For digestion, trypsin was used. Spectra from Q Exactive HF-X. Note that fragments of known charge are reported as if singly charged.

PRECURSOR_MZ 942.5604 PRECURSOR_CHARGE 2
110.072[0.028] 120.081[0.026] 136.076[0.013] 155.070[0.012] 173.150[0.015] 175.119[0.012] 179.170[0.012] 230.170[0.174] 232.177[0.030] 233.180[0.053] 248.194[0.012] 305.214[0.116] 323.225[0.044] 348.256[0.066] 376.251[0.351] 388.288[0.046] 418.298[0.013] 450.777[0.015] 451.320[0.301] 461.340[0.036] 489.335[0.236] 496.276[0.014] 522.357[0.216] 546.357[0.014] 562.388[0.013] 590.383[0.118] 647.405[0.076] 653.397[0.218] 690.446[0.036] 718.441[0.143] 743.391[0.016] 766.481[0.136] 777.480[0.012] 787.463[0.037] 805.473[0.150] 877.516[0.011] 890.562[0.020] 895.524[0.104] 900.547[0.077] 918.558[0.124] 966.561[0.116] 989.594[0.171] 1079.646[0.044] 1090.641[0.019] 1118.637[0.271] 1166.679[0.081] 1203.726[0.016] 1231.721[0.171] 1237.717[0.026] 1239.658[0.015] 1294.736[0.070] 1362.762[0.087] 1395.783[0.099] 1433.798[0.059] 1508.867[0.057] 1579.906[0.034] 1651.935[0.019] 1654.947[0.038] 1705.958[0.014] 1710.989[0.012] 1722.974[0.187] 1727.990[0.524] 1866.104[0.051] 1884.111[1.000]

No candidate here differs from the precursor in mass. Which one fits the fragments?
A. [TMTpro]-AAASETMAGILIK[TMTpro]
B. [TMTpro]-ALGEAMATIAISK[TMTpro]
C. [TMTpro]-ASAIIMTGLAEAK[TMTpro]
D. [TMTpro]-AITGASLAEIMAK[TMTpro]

The answer is [TMTpro]-AITGASLAEIMAK[TMTpro], option D.

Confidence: 99%
Matched peaks: intact tag = 305.21, a1 = 348.26, b1 = 376.25, y1 = 451.32, a2 = 461.34, b2 = 489.34, y2 = 522.36, a3 = 562.39, b3 = 590.38, b4 = 647.41, y3 = 653.40, a5 = 690.45, b5 = 718.44, y4 = 766.48, a6 = 777.48, b6-H2O = 787.46, b6 = 805.47, y5-H2O = 877.52, a7 = 890.56, y5 = 895.52, b7-H2O = 900.55, b7 = 918.56, y6 = 966.56, b8 = 989.59, y7 = 1079.65, a9 = 1090.64, b9 = 1118.64, y8 = 1166.68, a10 = 1203.73, b10 = 1231.72, y9 = 1237.72, y10 = 1294.74, b11 = 1362.76, y11 = 1395.78, b12 = 1433.80, y12 = 1508.87, parent = 1884.11